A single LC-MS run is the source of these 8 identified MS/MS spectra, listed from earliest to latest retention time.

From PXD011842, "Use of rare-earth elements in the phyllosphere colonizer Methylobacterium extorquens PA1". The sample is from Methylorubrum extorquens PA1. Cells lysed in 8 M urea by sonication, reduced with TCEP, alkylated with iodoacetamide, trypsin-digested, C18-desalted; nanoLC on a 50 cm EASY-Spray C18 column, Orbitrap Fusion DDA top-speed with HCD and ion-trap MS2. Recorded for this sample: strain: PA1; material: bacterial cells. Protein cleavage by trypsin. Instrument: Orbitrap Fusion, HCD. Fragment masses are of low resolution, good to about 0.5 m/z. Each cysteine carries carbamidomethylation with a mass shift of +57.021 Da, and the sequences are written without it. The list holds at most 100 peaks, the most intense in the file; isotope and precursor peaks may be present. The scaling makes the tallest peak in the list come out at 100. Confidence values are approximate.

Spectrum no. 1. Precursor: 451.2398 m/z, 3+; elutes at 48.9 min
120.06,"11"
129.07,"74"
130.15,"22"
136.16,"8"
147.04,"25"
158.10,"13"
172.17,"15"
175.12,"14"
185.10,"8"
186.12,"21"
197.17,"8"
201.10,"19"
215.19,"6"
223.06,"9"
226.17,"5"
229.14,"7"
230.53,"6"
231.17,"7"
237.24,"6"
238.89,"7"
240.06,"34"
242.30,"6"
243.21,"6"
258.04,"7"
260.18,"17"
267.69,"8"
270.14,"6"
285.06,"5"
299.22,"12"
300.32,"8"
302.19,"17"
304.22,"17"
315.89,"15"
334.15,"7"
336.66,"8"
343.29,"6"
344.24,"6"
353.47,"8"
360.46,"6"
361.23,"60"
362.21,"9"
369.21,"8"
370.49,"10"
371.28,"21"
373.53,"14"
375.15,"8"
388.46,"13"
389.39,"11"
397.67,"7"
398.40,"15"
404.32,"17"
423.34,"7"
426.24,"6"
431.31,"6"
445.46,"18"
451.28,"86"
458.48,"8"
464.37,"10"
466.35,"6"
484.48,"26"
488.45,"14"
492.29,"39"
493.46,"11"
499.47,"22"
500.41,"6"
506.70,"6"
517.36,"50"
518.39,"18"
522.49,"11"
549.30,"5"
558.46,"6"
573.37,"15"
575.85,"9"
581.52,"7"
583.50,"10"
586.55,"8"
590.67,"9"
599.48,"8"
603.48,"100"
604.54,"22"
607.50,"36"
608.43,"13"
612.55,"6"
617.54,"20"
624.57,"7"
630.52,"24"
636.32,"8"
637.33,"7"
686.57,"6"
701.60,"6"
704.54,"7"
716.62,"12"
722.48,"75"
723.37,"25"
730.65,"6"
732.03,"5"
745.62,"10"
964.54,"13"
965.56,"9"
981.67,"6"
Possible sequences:
1. RFGMDDLEKLK | almost certain
Mass error: +0.7 ppm
Explained intensity: 47%
Backbone bonds with an ion: 8 of 10
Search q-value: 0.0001
Taxon: Methylorubrum extorquens
Neutral mass: 1350.698 Da
Explained peaks: 603.48 -> b10²⁺ | 722.48 -> b6 | 129.07 -> a1 or y1-H2O | 361.23 -> b3 | 517.36 -> y4 | 492.29 -> b4 | 607.50 -> b5 | 723.37 -> b6 iso1 | 147.04 -> y1 | 630.52 -> y5 | 371.28 -> y3-NH3 | 518.39 -> y4 iso1 | 445.46 -> precursor-H2O³⁺ | 304.22 -> b2 or b5²⁺ | 260.18 -> y2 | 315.89 -> y5²⁺ | 373.53 -> y6²⁺ | 608.43 -> b5 iso1 | 388.46 -> y3 | 964.54 -> b8 | 493.46 -> b4 iso1 | 120.06 -> immonium F | 745.62 -> y6 | 362.21 -> b3 iso1 | 965.56 -> b8 iso1 | 343.29 -> b3-H2O | 242.30 -> y2-H2O

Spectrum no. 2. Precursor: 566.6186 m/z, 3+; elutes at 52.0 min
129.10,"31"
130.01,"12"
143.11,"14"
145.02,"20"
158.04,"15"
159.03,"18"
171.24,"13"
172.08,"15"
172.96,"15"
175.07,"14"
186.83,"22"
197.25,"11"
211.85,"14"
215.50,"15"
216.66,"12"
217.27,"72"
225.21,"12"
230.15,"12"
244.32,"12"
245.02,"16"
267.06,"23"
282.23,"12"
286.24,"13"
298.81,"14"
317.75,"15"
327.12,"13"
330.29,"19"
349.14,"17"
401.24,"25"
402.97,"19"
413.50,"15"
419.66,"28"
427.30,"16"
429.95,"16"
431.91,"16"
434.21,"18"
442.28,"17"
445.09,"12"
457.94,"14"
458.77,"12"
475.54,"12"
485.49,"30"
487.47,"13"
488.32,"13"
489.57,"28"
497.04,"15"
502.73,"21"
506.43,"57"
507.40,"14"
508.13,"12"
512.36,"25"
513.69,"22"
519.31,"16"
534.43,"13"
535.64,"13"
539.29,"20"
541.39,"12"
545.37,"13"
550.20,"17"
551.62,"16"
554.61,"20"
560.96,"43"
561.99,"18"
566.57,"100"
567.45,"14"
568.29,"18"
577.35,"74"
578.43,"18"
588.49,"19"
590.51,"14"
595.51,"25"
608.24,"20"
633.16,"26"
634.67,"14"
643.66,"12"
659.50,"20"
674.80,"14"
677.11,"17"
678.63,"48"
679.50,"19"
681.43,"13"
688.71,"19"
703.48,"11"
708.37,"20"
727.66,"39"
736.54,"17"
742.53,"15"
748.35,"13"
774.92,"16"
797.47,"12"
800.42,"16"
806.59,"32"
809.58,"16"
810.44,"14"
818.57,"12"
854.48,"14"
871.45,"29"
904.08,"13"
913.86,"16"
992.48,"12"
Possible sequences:
1. KMLTAEGSAMTASMLR | almost certain
Mass error: +1.7 ppm
Explained intensity: 16%
Backbone bonds with an ion: 6 of 15
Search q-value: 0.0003
Neutral mass: 1696.834 Da
Explained peaks: 577.35 -> y5 or y11²⁺ | 506.43 -> y4 | 678.63 -> y6 | 560.96 -> precursor-H2O³⁺ | 419.66 -> y3 | 679.50 -> y6 iso1 | 809.58 -> y7 | 507.40 -> y4 iso1 | 545.37 -> b5 | 818.57 -> b8

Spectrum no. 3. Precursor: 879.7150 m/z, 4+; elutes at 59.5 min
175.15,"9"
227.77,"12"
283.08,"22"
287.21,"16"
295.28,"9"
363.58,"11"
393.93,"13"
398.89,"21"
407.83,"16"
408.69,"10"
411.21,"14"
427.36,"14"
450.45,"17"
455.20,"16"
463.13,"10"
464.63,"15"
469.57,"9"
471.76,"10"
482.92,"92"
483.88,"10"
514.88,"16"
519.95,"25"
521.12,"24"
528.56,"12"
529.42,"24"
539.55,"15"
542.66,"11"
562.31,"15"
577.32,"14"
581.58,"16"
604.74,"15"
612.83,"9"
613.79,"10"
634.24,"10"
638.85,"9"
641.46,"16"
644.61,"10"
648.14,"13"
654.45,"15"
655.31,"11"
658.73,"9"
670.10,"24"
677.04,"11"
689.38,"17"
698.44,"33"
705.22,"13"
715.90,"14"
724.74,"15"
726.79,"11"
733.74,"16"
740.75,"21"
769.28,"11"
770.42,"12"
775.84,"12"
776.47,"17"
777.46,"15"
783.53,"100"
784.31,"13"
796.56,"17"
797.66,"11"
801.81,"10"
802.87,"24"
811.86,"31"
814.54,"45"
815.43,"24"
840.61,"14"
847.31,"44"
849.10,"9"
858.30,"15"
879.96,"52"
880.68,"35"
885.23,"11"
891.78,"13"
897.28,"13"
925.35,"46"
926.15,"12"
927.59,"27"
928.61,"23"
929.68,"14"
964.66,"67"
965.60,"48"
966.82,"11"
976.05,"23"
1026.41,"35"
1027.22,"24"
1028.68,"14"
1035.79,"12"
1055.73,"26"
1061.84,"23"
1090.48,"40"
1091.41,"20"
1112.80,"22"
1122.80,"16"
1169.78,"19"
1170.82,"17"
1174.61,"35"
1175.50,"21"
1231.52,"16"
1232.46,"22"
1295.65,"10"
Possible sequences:
1. GSADRLTLIQGGPAGATTGVAAAATGQSAPAGGTVHAVR | almost certain
Mass error: +1.9 ppm
Explained intensity: 42%
Backbone bonds with an ion: 17 of 38
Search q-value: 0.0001
Taxon: Methylorubrum extorquens
Neutral mass: 3514.831 Da
Explained peaks: 783.53 -> y27³⁺ | 482.92 -> y10²⁺ | 964.66 -> y10 | 965.60 -> y10 iso1 | 925.35 -> y21²⁺ | 814.54 -> b8 | 847.31 -> y19²⁺ | 1090.48 -> y25²⁺ | 1026.41 -> y23²⁺ | 811.86 -> y18²⁺ | 927.59 -> b9 | 1055.73 -> b10 | 815.43 -> b8 iso1 | 1061.84 -> y24²⁺ | 1112.80 -> b11 | 1169.78 -> b12 | 1170.82 -> b12 iso1 | 796.56 -> y8 | 1231.52 -> y29²⁺ | 733.74 -> b16²⁺ | 581.58 -> y5 | 1122.80 -> y12 | 407.83 -> b8²⁺ | 1035.79 -> y11 | 528.56 -> b10²⁺ | 797.66 -> y8 iso1 | 175.15 -> y1

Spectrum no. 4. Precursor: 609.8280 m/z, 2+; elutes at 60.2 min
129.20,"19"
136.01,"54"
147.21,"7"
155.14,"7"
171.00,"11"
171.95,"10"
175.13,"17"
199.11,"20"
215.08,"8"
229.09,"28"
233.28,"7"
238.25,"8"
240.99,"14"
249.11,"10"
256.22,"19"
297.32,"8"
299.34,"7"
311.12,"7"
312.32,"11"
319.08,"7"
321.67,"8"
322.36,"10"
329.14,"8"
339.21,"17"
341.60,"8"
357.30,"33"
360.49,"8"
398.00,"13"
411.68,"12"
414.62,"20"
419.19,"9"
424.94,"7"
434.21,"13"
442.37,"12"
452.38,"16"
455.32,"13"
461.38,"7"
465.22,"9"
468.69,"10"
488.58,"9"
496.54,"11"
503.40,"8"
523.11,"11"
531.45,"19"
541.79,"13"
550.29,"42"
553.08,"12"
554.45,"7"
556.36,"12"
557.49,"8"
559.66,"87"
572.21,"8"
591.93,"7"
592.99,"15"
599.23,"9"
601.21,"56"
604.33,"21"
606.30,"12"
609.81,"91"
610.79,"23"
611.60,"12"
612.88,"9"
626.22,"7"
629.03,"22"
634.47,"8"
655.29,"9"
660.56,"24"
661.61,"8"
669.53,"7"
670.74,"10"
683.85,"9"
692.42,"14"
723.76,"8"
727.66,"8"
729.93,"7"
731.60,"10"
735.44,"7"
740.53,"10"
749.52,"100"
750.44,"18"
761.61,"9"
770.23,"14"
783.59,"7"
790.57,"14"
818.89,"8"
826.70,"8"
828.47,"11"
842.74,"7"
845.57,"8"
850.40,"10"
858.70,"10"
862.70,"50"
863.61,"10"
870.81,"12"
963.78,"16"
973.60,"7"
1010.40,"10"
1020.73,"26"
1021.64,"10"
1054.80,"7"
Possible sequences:
1. TPGTIGGFELAR | almost certain
Mass error: +0.8 ppm
Explained intensity: 36%
Backbone bonds with an ion: 9 of 11
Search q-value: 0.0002
Taxon: Methylorubrum extorquens
Neutral mass: 1217.641 Da
Explained peaks: 749.52 -> y7 | 559.66 -> y11²⁺ | 601.21 -> precursor-H2O²⁺ | 862.70 -> y8 | 357.30 -> b4 | 1020.73 -> y10 | 199.11 -> b2 | 256.22 -> b3 | 750.44 -> y7 iso1 | 339.21 -> b4-H2O | 175.13 -> y1 | 452.38 -> b5-H2O | 963.78 -> y9 | 692.42 -> y6 | 442.37 -> a5 | 731.60 -> b8 | 1021.64 -> y10 iso1 | 863.61 -> y8 iso1 | 488.58 -> y4 | 845.57 -> y8-NH3 | 238.25 -> b3-H2O | 973.60 -> b10

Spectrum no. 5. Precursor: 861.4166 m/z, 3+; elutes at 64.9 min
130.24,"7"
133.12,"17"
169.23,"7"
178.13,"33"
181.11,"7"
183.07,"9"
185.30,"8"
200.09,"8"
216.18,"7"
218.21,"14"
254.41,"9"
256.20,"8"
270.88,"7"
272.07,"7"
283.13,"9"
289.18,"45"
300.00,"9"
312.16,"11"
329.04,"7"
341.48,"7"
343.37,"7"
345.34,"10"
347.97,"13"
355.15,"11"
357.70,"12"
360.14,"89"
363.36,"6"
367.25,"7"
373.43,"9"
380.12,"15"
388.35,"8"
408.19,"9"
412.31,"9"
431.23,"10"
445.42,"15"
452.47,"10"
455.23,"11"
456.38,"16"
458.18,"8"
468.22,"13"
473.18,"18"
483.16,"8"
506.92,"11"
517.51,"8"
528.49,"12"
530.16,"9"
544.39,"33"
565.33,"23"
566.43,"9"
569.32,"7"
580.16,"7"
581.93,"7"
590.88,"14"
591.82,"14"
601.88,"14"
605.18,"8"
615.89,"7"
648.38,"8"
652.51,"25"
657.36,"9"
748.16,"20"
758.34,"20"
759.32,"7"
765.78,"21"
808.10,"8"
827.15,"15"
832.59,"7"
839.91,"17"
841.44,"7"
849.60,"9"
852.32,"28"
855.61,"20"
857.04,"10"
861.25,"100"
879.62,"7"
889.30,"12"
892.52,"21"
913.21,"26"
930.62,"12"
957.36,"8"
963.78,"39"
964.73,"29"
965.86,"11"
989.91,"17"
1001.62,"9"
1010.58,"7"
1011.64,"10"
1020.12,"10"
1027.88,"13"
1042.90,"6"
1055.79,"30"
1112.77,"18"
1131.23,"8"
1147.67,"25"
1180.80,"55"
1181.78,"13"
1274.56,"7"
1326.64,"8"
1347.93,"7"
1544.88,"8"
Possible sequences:
1. CQALALTGDAANTDPACSLSPLHAK | almost certain
Mass error: +0.6 ppm
Explained intensity: 50%
Backbone bonds with an ion: 17 of 24
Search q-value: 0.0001
Taxon: Methylorubrum extorquens
Neutral mass: 2581.228 Da
Explained peaks: 360.14 -> b3 | 1180.80 -> y11 | 289.18 -> b2 | 963.78 -> y19²⁺ | 178.13 -> y3²⁺ | 544.39 -> b5 | 1055.79 -> y21²⁺ | 852.32 -> y8 | 913.21 -> y18²⁺ | 1147.67 -> y23²⁺ | 652.51 -> y6 | 565.33 -> y5 | 765.78 -> y23³⁺ or y7 | 758.34 -> b7 | 855.61 -> precursor-H2O³⁺ | 473.18 -> b4 | 133.12 -> a1 | 827.15 -> y16²⁺ | 590.88 -> y11²⁺ | 218.21 -> y2 | 468.22 -> y4 | 1181.78 -> y11 iso1 | 930.62 -> b9 | 455.23 -> b4-H2O | 355.15 -> y3 | 506.92 -> y9²⁺ | 857.04 -> b17-H2O²⁺ | 1020.12 -> y20²⁺ | 657.36 -> b6 | 1001.62 -> b10 | 566.43 -> y5 iso1 | 648.38 -> y12²⁺ | 200.09 -> y2-H2O | 759.32 -> b7 iso1 | 272.07 -> b2-NH3

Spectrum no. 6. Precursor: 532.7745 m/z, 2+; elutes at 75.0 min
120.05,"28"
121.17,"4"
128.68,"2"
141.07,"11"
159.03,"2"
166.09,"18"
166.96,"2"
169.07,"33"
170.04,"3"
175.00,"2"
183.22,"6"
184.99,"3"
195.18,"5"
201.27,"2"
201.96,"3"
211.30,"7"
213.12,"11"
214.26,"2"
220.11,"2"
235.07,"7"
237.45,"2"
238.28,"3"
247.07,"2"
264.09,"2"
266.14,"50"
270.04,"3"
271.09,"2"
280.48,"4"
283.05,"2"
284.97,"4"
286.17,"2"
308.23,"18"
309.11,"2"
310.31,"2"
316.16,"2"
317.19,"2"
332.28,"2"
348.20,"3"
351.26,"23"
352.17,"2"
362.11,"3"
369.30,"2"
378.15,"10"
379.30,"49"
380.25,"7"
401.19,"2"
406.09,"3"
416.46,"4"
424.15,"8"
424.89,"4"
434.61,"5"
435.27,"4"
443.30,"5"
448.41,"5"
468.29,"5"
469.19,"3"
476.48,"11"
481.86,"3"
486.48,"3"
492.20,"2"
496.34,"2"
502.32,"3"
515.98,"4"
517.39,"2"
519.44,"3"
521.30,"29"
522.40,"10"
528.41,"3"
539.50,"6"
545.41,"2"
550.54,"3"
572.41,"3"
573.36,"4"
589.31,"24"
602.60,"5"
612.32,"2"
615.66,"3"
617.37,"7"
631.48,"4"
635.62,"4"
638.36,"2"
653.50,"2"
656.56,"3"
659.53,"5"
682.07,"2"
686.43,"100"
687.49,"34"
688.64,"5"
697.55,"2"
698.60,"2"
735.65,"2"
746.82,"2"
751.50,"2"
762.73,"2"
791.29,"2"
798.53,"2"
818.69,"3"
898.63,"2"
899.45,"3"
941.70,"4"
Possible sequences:
1. APPLPPGGPDF | almost certain
Mass error: +0.6 ppm
Explained intensity: 53%
Backbone bonds with an ion: 8 of 10
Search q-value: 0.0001
Taxon: Methylorubrum extorquens
Neutral mass: 1063.534 Da
Explained peaks: 686.43 -> y7 | 266.14 -> b3 | 379.30 -> b4 | 169.07 -> b2 | 120.05 -> immonium F | 589.31 -> y6 | 351.26 -> a4 | 166.09 -> y1 | 476.48 -> b5 | 141.07 -> a2 | 378.15 -> y3 | 380.25 -> b4 iso1 | 435.27 -> y4 | 573.36 -> b6 | 899.45 -> b10 | 238.28 -> a3 | 492.20 -> y5 | 612.32 -> b7-H2O

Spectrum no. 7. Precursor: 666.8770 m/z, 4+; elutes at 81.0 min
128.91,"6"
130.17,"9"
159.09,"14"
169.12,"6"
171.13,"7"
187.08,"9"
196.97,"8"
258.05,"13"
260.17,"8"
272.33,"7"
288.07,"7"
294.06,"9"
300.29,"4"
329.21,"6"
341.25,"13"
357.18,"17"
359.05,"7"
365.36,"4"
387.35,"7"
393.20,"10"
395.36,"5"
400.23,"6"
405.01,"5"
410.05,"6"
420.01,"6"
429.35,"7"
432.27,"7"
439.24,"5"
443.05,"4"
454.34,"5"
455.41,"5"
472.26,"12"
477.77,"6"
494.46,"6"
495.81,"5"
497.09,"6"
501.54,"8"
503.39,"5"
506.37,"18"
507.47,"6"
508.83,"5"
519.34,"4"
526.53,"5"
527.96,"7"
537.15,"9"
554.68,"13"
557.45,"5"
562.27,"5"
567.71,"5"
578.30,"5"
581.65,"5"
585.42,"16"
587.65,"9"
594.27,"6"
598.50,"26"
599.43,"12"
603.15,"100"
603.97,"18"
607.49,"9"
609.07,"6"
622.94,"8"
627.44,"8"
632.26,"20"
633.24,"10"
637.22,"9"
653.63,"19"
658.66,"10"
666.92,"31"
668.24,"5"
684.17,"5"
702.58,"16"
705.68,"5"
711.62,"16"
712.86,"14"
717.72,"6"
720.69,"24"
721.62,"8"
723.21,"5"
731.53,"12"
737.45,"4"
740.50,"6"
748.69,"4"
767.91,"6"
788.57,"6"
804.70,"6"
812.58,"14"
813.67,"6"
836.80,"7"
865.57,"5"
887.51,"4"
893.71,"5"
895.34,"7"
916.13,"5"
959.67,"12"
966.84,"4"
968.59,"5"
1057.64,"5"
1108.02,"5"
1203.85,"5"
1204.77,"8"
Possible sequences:
1. AALHILTPPSATWTPPVVTISGLHGK | almost certain
Mass error: -0.4 ppm
Explained intensity: 37%
Backbone bonds with an ion: 12 of 25
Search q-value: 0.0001
Taxon: Methylorubrum extorquens
Neutral mass: 2663.479 Da
Explained peaks: 603.15 -> y12²⁺ | 598.50 -> y6 | 720.69 -> b7 or y21³⁺ | 653.63 -> y13²⁺ | 506.37 -> b5 | 702.58 -> b7-H2O | 711.62 -> y7 | 159.09 -> immonium W | 812.58 -> y8 | 554.68 -> y11²⁺ | 341.25 -> y3 | 599.43 -> y6 iso1 | 393.20 -> b4 | 130.17 -> y1-NH3 | 587.65 -> b12²⁺ | 537.15 -> b11²⁺ | 1204.77 -> y12 | 507.47 -> b5 iso1 | 813.67 -> y8 iso1 | 454.34 -> y4

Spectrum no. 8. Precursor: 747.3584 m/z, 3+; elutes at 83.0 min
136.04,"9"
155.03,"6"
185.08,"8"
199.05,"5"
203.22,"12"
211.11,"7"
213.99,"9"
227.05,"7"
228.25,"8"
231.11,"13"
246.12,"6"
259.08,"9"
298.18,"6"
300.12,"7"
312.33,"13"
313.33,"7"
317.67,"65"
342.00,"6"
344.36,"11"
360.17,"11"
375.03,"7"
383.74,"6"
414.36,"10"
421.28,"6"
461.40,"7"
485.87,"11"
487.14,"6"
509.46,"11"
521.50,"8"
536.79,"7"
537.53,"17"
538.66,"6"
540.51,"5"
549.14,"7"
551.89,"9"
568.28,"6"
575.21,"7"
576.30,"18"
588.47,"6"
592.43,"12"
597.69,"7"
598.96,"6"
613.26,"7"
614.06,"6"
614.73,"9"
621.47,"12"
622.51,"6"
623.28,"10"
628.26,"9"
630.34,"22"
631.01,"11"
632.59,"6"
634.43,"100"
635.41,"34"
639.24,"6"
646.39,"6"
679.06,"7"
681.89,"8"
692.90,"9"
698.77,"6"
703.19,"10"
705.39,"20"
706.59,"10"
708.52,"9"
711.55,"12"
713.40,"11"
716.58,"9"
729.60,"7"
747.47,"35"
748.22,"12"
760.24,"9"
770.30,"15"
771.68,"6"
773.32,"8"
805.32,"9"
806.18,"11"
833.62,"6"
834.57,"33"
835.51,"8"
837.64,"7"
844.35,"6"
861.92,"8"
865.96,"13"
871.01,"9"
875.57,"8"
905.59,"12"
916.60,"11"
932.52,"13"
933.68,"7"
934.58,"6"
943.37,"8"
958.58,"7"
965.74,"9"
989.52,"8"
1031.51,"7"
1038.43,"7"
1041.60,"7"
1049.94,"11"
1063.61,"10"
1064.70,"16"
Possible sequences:
1. IPYTVDADGMLTEEAPGFTGR | almost certain
Mass error: +3.0 ppm
Explained intensity: 32%
Backbone bonds with an ion: 9 of 20
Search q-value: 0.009
Taxon: Methylorubrum extorquens
Neutral mass: 2239.053 Da
Explained peaks: 634.43 -> y6 | 317.67 -> y6²⁺ | 635.41 -> y6 iso1 | 834.57 -> y8 | 705.39 -> y7 | 537.53 -> y5 | 1064.70 -> y10 | 932.52 -> b9 | 1063.61 -> b10 | 136.04 -> immonium Y | 875.57 -> b8 | 835.51 -> y8 iso1 | 211.11 -> b2 | 933.68 -> b9 iso1 | 538.66 -> y5 iso1